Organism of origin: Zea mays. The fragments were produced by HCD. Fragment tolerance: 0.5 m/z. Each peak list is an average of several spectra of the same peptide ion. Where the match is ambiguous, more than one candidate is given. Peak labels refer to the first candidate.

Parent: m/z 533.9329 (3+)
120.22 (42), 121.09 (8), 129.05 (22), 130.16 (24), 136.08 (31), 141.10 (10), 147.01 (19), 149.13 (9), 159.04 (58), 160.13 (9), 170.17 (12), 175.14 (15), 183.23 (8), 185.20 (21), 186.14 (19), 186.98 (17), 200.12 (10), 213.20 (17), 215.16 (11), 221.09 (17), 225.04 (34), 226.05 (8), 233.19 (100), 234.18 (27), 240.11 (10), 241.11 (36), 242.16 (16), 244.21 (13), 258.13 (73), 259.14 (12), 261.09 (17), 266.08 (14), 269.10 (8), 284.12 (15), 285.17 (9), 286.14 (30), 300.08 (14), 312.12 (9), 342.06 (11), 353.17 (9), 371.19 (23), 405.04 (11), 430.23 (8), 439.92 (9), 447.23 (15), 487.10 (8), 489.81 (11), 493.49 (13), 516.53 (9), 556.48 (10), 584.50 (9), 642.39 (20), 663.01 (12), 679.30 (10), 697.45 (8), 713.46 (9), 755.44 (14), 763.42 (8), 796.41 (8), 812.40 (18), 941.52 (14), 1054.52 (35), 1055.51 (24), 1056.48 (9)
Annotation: 120.22 = imm. F, 129.05 = y1-H2O, 130.16 = y1-NH3, 136.08 = imm. Y, 147.01 = y1, 159.04 = imm. W, 233.19 = a2, 261.09 = b2, 284.12 = y2, 353.17 = y3-H2O, 371.19 = y3, 430.23 = b3-NH3, 447.23 = b3, 679.30 = y5-H2O, 697.45 = y5, 812.40 = y6, 941.52 = y7, 1054.52 = y8, 1055.51 = y8 isotope
Ranking:
1. FIWVLEDYYSHK - 99%
Modified residues: none
Theoretical neutral mass: 1598.7769 Da
Bond coverage: 9 of 11
Taxon: Zea mays
Residues whose order the peaks leave open: F1-I2